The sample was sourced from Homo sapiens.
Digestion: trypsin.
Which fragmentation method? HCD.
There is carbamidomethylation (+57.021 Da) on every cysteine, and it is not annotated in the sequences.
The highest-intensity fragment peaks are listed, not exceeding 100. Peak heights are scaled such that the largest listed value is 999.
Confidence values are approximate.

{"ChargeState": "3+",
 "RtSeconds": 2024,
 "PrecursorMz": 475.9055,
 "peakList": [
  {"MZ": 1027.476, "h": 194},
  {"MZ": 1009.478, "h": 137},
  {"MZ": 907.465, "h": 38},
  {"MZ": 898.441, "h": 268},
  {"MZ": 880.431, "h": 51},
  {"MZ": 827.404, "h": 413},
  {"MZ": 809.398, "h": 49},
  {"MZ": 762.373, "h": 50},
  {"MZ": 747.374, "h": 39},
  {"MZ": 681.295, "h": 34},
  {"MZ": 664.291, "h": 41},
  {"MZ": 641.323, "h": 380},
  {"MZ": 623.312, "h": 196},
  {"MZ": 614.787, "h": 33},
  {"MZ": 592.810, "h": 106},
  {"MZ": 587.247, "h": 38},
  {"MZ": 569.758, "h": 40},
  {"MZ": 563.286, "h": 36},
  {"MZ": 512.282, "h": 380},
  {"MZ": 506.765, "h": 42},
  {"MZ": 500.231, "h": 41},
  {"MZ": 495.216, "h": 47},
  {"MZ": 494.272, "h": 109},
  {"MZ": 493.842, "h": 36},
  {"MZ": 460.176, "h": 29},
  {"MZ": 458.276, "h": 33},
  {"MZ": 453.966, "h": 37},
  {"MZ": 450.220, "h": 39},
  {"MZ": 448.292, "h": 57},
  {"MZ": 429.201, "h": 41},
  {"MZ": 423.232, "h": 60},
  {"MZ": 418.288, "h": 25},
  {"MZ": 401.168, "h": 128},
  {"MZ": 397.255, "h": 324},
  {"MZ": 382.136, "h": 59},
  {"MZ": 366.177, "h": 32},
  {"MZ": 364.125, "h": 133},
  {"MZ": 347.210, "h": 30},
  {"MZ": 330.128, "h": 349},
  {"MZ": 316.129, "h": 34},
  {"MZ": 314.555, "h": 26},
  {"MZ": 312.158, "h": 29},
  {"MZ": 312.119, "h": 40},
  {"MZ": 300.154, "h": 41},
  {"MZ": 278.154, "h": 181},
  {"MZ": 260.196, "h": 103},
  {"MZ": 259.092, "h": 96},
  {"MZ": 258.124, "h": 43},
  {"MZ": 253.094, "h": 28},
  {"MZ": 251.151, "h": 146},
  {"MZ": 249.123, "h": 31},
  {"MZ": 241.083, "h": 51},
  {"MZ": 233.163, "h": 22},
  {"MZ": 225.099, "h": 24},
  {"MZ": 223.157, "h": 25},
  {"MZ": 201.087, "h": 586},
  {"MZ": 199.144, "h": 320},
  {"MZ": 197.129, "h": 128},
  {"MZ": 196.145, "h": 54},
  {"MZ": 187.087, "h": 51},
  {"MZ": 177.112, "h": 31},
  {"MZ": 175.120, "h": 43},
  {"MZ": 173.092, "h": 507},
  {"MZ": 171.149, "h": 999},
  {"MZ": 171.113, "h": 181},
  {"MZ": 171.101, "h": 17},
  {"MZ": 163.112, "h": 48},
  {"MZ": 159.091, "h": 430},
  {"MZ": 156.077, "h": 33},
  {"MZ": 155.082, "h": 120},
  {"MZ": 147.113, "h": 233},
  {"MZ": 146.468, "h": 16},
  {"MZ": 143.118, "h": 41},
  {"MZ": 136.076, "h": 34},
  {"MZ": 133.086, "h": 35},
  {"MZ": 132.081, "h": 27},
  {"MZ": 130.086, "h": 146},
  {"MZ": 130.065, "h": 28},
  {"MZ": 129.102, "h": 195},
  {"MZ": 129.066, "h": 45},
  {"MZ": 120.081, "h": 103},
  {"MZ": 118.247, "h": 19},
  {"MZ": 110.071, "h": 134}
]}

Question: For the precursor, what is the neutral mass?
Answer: From (m/z − 1.00728) × 3 we get 1424.695 Da.

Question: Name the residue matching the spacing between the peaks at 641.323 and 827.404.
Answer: The spacing comes out at 186.081. That corresponds to tryptophan (W), residue mass 186.079.

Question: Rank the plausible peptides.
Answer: VVAEEAWEN[+0.9840]HLK, 99%

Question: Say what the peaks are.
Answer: 110.071 (immonium H); 129.102 (y1-H2O); 130.086 (y1-NH3); 143.118 (internal VA-CO); 147.113 (y1); 159.091 (immonium W); 171.113 (internal VA); 171.149 (a2); 173.092 (internal AE-CO); 199.144 (b2); 201.087 (internal AE); 223.157 (internal HL-CO); 225.099 (internal N[+0.9840]H-CO); 241.083 (internal EE-H2O); 251.151 (internal HL); 253.094 (internal N[+0.9840]H); 258.124 (internal AW); 259.092 (internal EE); 260.196 (y2); 300.154 (internal VAE); 312.119 (internal AEE-H2O); 312.158 (y5-H2O(2+)); 316.129 (internal WE); 330.128 (internal AEE); 364.125 (internal EN[+0.9840]H-H2O); 366.177 (internal N[+0.9840]HL); 382.136 (internal EN[+0.9840]H); 397.255 (y3); 401.168 (internal AEEA); 429.201 (internal VAEE); 494.272 (y4-H2O); 495.216 (internal EN[+0.9840]HL); 512.282 (y4); 569.758 (y9-H2O(2+)); 623.312 (y5-H2O); 641.323 (y5); 809.398 (y6-H2O); 827.404 (y6); 880.431 (y7-H2O); 898.441 (y7); 1009.478 (y8-H2O); 1027.476 (y8)

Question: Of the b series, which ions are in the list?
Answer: b2.